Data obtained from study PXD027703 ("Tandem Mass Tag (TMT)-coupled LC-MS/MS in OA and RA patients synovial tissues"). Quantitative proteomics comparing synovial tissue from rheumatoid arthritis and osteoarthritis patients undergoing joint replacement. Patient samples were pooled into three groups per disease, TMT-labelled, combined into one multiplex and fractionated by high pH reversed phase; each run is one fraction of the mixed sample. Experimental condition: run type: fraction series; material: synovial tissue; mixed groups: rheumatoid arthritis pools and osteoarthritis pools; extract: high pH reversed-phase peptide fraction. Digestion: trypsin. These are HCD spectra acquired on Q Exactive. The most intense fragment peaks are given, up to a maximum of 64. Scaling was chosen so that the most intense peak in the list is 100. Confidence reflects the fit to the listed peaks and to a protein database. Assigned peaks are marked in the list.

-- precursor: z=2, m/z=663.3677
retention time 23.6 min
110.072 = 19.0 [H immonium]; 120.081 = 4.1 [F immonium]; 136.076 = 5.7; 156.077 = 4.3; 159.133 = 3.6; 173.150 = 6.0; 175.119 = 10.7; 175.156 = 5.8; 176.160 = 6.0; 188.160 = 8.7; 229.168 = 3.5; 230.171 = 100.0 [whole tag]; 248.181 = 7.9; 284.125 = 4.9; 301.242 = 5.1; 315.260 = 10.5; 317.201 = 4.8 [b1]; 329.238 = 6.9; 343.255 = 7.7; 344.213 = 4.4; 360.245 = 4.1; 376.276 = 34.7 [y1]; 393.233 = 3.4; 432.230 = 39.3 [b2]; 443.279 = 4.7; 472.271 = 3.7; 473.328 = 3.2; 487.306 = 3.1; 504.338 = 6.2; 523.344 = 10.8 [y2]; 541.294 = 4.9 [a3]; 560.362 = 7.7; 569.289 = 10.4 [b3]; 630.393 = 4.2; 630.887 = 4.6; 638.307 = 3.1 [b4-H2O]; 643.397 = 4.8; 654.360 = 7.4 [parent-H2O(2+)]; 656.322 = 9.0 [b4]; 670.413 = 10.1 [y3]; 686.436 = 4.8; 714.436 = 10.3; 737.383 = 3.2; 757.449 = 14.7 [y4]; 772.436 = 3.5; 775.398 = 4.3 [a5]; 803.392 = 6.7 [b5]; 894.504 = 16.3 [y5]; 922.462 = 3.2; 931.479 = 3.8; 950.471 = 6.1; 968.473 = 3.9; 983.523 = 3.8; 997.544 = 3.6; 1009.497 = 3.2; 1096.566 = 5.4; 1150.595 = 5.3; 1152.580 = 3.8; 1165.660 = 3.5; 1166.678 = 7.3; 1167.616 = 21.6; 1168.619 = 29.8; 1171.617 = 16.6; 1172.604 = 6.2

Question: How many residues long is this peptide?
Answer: It contains 7 residues.

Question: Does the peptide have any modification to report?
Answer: The answer is yes: a TMT 6/10/11-plex tag on the N-terminus and a TMT 6/10/11-plex tag on K7.

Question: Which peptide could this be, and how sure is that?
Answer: [+229.1629]-SDHSFFK[+229.1629] - 99%

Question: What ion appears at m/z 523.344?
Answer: Identity of m/z 523.344: y2 - the last 2 residues (FK), charge 1+.

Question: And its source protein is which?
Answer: HLA class II histocompatibility antigen, DQ alpha 1 chain (HLA-DQA1, P01909), residues 166 to 172; it is shared, with other genes numbering 1.

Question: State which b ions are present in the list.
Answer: b1, b2, b3, b4 and b5.